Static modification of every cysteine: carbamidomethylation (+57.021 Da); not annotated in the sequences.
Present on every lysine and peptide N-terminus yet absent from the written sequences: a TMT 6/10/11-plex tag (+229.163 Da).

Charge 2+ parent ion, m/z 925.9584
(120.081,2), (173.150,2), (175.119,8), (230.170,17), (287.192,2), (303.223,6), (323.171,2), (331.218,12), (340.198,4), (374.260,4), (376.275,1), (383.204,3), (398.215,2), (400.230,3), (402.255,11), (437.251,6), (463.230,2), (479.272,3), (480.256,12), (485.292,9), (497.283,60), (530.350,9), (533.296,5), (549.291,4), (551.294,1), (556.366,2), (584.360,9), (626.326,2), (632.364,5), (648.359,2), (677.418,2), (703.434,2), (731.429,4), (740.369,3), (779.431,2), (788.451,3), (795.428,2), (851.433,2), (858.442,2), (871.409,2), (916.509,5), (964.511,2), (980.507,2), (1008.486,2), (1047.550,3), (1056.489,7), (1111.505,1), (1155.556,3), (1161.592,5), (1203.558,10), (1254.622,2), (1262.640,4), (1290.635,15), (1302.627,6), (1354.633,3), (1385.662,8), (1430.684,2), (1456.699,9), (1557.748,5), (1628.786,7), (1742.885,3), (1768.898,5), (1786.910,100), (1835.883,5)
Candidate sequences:
  TAM[+15.9949]VFGQMNEPPGAR (near certain, 99%)
PTMs: oxidation on M3 | Intensity explained: 56% | From protein: ATP synthase subunit beta (atpD, P63679) | Protein positions: 208-222 | Organism: Staphylococcus aureus | Observed mass: 1849.902 Da
Fragment annotation: 175.119 [y1], 400.230 [y4], 497.283 [y5], 626.326 [y6], 740.369 [y7], 871.409 [y8], 1056.489 [y10], 1203.558 [y11], 1302.627 [y12], 331.218 [b1], 402.255 [b2], 549.291 [b3], 648.359 [b4], 795.428 [b5], 980.507 [b7], 1354.633 [b10], 383.204 [y4-NH3], 480.256 [y5-NH3], 1385.662 [y13-CH4SO], 1456.699 [y14-CH4SO], 485.292 [b3-CH4SO], 584.360 [b4-CH4SO], 731.429 [b5-CH4SO], 788.451 [b6-CH4SO], 916.509 [b7-CH4SO], 1047.550 [b8-CH4SO], 1161.592 [b9-CH4SO], 1290.635 [b10-CH4SO], 303.223 [a1], 374.260 [a2], 323.171 [int PPGA], 120.081 [Imm-F], 230.170 [whole tag]

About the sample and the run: The sample originates from Staphylococcus aureus. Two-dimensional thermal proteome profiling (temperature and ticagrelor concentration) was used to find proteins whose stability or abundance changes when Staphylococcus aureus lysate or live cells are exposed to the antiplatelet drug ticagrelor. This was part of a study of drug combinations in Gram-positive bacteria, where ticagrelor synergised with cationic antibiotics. Experimental condition: tmt mix: ticagrelor doses and temperatures (2D thermal proteome profiling). The digestion used trypsin. Spectrometer: Q Exactive.